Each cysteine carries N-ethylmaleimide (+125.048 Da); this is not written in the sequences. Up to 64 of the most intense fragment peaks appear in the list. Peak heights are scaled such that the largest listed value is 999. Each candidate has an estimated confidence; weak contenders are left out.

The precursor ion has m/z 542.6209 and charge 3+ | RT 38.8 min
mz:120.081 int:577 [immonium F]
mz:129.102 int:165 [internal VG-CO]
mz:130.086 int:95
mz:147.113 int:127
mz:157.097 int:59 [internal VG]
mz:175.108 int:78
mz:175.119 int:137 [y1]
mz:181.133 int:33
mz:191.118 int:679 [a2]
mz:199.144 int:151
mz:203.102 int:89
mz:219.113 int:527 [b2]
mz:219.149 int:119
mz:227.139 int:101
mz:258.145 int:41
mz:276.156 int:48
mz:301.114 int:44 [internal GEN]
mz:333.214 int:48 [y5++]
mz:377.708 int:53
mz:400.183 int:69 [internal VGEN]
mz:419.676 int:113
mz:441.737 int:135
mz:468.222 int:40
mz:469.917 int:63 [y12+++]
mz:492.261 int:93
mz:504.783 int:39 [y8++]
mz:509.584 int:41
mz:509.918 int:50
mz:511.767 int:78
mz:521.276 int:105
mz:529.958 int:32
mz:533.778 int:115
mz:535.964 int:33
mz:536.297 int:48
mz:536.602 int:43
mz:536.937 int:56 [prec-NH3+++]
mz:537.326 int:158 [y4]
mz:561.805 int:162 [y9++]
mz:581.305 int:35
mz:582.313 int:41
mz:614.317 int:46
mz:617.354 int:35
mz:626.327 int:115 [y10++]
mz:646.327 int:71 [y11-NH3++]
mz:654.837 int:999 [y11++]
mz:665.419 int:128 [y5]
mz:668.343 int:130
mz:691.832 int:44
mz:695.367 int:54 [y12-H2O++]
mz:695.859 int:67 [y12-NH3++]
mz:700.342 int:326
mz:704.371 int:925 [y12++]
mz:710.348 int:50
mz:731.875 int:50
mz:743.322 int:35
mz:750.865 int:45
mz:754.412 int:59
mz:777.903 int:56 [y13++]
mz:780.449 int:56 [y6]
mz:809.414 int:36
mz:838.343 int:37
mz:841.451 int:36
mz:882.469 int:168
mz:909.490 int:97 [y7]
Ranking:
1. AFVGENVEDKPHKR: very likely
PTMs: none
Formula: C71H112N22O22
Calculated monoisotopic mass: 1624.8322 Da
Error: +5.4 ppm
Intensity explained: 64%
From protein: Kurtz arrestin (krz, Q9V393)
Measured neutral mass: 1624.841 Da
Residues whose order the peaks leave open: P11-K13

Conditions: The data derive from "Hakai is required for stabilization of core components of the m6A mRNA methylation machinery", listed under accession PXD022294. Sample origin: Drosophila melanogaster. The digestion used trypsin. Instrument used: Q Exactive Plus. Fragmentation used: HCD.